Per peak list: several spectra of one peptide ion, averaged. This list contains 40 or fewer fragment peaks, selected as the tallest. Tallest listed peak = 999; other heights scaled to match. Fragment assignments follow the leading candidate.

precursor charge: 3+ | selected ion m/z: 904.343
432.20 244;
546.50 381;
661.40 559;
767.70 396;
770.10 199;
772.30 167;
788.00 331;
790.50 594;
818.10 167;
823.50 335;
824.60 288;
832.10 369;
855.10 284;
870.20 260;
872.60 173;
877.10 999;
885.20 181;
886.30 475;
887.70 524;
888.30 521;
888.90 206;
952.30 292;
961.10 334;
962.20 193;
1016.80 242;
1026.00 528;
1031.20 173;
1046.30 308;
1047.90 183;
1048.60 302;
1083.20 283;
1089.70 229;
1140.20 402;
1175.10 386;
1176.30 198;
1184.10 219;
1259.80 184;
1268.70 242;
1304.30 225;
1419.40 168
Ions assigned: y4 (432.20) | y5 +N (546.50) | y6 +D (661.40) | y7 +E (790.50) | y9 +EE (1048.60) | b8 (1046.30) | b10 +EE (1304.30) | b11 +D (1419.40) | b12^2 +D (767.70) | b13^2 +E (832.10) | b15^2 +EE (961.10) | b16^2 +E (1026.00) | b17^2 +D (1083.20) | b18^2 +N (1140.20) | b19^2 +S (1184.10) | y7-H2O (772.30) | b13-H2O^2 (823.50) | b15-H2O^2 (952.30) | b16-H2O^2 (1016.80)
Shortlist:
1. FDHDSWEEEEDDEEEEDNSGLR: almost certain
PTMs: none
Calculated monoisotopic mass: 2710.0063 Da
Explained intensity: 50%
Cleavages seen: 10 of 21
Order taken from the database: F1-E8, G20-R22

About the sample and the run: The sample analysed here came from Rattus norvegicus. Fragmentation type: CID. The fragment scans are low resolution (about ±0.5 m/z).